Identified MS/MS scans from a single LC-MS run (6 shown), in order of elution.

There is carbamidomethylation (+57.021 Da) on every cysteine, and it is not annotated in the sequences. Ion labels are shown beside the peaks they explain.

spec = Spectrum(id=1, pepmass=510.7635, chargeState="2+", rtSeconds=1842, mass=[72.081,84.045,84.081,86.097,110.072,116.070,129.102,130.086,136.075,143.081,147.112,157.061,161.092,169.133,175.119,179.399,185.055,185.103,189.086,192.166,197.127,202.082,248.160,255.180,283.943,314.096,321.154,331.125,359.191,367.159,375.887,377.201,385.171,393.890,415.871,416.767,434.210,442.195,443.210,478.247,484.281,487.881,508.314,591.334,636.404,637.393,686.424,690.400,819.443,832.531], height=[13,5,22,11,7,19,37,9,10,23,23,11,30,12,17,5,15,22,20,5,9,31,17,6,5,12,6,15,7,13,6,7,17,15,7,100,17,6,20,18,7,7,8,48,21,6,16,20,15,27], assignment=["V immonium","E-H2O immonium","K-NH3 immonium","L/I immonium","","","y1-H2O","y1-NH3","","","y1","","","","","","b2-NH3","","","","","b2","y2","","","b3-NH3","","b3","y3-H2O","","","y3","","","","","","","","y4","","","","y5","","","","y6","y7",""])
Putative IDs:
- SNEVLTETK	high
Mods: none; Theoretical neutral mass: 1019.5135 Da; Error: -1.0 ppm; From protein: Ribosome-recycling factor (frr, A0ABM5LWC9); Precursor neutral mass: 1019.512 Da; Stretches of unproven order: S1-N2

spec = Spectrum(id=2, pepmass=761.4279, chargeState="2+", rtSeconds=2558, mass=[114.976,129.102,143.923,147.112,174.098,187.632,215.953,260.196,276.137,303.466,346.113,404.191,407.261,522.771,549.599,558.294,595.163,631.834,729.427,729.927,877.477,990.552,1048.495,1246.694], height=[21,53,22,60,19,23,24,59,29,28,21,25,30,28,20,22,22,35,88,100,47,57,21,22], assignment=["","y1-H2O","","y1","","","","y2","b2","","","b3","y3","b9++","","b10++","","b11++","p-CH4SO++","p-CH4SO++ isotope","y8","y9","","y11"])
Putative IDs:
- M(+15.99)KQKIEQAAAFIK	high
Mods: oxidation on M1; Theoretical neutral mass: 1520.8385 Da; Error: +1.8 ppm; From protein: Purine nucleoside phosphorylase (BATR1942_10025, A0ABN3ZAJ5); Precursor neutral mass: 1520.841 Da; Stretches of unproven order: M1-K2, E6-A9

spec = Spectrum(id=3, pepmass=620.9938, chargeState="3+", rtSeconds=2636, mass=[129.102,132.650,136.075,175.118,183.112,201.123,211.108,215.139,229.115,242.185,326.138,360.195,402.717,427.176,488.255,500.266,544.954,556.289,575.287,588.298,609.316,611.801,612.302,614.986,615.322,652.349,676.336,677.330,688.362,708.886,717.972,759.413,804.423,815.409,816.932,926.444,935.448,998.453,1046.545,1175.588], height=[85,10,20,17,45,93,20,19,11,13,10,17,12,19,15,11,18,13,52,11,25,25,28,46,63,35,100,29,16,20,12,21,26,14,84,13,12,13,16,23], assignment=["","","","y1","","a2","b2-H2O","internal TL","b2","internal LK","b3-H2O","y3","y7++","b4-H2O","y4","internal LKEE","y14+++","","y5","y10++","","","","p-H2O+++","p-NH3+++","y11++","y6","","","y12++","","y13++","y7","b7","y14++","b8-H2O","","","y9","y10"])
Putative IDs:
- EVDTLKEELKTSQGQR	high
Mods: none; Theoretical neutral mass: 1859.9589 Da; Error: +0.4 ppm; From protein: DNA-directed RNA polymerase subunit beta' (rpoC, A0ABM5M3F4); Precursor neutral mass: 1859.960 Da; Stretches of unproven order: E1-V2, E8-L9, G14-Q15

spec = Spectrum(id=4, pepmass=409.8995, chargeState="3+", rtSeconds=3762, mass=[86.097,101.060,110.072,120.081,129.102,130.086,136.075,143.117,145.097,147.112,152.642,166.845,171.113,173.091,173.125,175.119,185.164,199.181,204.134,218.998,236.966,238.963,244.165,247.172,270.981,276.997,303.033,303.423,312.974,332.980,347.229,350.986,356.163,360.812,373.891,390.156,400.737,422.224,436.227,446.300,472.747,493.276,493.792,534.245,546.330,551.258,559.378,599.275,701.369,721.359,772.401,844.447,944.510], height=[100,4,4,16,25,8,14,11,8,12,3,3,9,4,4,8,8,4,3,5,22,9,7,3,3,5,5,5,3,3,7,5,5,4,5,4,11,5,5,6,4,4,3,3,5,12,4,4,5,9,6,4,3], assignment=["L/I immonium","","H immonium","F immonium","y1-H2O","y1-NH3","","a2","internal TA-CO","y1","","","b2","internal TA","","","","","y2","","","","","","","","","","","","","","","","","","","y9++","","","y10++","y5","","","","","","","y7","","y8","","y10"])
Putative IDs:
- LGITAAAHFAAGK	high
Mods: none; Theoretical neutral mass: 1226.6772 Da; Error: -0.4 ppm; From protein: Dipeptide epimerase (BATR1942_04175, A0ABN3Z702); Precursor neutral mass: 1226.677 Da; Stretches of unproven order: L1-G2, A7-H8, F9-A11

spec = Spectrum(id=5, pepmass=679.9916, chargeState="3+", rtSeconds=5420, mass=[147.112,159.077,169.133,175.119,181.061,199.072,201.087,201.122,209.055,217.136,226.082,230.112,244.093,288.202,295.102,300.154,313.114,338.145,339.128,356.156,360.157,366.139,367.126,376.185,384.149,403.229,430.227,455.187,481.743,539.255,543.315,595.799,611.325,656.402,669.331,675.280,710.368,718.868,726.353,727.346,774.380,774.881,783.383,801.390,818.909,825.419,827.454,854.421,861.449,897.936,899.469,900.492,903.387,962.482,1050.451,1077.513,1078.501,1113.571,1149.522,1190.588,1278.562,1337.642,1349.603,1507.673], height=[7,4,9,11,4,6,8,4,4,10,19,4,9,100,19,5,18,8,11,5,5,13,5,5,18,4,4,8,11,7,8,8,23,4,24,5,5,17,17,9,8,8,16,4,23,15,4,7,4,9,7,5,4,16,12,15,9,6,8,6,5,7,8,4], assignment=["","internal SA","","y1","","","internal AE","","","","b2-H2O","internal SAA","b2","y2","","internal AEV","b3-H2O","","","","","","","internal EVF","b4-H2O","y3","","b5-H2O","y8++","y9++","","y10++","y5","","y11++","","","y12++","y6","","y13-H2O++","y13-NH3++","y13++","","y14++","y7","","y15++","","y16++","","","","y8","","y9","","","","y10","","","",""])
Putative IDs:
- ENSAAEVFIDHVDHADIR	high
Mods: none; Theoretical neutral mass: 2036.9552 Da; Error: -1.1 ppm; From protein: Oxidoreductase associated to oxygen stress (BATR1942_02110, A0ABN3Z628); Precursor neutral mass: 2036.953 Da; Stretches of unproven order: E1-N2, H14-A15

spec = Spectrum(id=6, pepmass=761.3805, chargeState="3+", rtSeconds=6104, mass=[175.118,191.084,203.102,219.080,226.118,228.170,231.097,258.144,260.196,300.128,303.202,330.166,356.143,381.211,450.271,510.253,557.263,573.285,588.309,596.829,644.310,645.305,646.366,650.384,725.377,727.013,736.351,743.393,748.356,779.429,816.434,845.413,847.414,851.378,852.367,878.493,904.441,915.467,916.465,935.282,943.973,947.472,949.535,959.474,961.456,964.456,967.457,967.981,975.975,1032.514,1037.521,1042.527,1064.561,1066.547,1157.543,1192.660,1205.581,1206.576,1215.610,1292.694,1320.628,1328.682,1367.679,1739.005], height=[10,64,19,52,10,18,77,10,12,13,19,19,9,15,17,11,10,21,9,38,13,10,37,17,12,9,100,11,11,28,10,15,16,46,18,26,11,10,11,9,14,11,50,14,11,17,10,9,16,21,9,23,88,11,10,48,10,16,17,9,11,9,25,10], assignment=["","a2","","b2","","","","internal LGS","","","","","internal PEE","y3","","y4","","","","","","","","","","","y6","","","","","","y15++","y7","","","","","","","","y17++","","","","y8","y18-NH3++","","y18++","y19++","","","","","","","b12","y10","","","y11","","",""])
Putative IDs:
- SMLGSISSAKNELIDPEEYAK	high
Mods: none; Theoretical neutral mass: 2281.1148 Da; Error: +2.1 ppm; From protein: ATP-dependent DNA helicase (BATR1942_00835, A0ABM5LTI3); Precursor neutral mass: 2281.120 Da; Stretches of unproven order: S1-M2, S5-I6, S7-K10, P16-E17, Y19-K21

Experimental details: Sample from Bacillus atrophaeus ATCC 9372. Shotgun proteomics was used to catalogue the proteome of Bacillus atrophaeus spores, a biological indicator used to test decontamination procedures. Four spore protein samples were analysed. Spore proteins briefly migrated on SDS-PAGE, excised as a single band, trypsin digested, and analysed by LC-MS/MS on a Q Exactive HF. Sample conditions: strain: ATCC 9372; material: spores; extract: SDS-PAGE single band, trypsin digest. Proteins were proteolysed with trypsin. What were the spectra measured on? Q Exactive HF.